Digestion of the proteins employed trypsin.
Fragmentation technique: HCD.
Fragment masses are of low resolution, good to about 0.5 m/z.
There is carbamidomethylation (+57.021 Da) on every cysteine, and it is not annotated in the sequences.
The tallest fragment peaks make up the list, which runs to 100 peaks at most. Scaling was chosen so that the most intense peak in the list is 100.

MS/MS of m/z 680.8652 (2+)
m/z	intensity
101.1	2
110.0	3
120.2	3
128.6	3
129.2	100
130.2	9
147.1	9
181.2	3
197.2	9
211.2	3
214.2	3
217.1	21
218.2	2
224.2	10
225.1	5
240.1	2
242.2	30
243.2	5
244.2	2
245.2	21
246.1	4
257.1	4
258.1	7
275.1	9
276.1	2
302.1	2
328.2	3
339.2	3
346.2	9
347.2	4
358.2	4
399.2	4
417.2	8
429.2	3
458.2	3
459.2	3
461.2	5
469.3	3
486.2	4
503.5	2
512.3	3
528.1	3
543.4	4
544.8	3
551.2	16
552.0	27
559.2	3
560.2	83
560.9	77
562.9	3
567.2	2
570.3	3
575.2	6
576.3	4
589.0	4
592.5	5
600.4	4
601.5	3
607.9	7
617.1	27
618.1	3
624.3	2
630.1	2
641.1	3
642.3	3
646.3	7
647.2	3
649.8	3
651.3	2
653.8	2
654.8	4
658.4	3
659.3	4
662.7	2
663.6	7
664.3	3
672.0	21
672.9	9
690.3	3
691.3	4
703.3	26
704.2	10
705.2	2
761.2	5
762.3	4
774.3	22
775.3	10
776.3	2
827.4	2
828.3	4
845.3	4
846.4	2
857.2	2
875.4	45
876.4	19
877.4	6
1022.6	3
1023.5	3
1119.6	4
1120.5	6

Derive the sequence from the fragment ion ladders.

Precursor m/z 680.8652, charge 2+, neutral mass 1359.716 Da.

y ladder (C-terminus first), start = water + proton (19.018):
y1 147.1: +128.1 = K/Q
y2 275.1: +128.0 = K/Q
y? 461.2: +186.1 = possibly W, or A + D, or E + G, or S + V
y? 575.2: +114.0 = N
y? 646.3: +71.1 = A
y? 703.3: +57.0 = G
y? 774.3: +71.0 = A
y? 875.4: +101.1 = T
y? 1022.6: +147.2 = F
y? 1119.6: +97.0 = P
Difference between MH+ and the last y ion: 241.1 = possibly K/Q + L/I

b ions: N-terminus first, starting mass one proton (1.007):
b2 242.2: +241.2 = possibly K/Q + L/I
b3 339.2: +97.0 = P
b4 486.2: +147.0 = F
b6 658.4: +172.2 = possibly A + T, or D + G

Putting the steps together: {241.2}PFTAGAN{186.1}(K/Q)(K/Q). This is not a full sequence.

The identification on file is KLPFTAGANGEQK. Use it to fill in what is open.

- KL: calculated 241.179, observed 241.2
- GE: calculated 186.064, observed 186.1
Total: 1359.715 Da calculated, 1359.716 Da from the precursor.

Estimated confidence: 99%
Annotation:
129.2,y1-H2O or y2-H2O^2+
560.2,y11^2+
875.4,y9
242.2,b2
617.1,y12^2+
703.3,y7
774.3,y8
672.0,prec-H2O^2+
876.4,y9 M+1
551.2,y11-H2O^2+
775.3,y8 M+1
704.2,y7 M+1
224.2,b2-H2O
275.1,y2
147.1,y1
258.1,y2-NH3
646.3,y6
575.2,y5
461.2,y4
257.1,y2-H2O
486.2,b4
1119.6,y11
658.4,b6
214.2,a2
1022.6,y10
469.3,b4-NH3
458.2,a4
570.3,b5-NH3
647.2,y6 M+1
339.2,b3
101.1,a1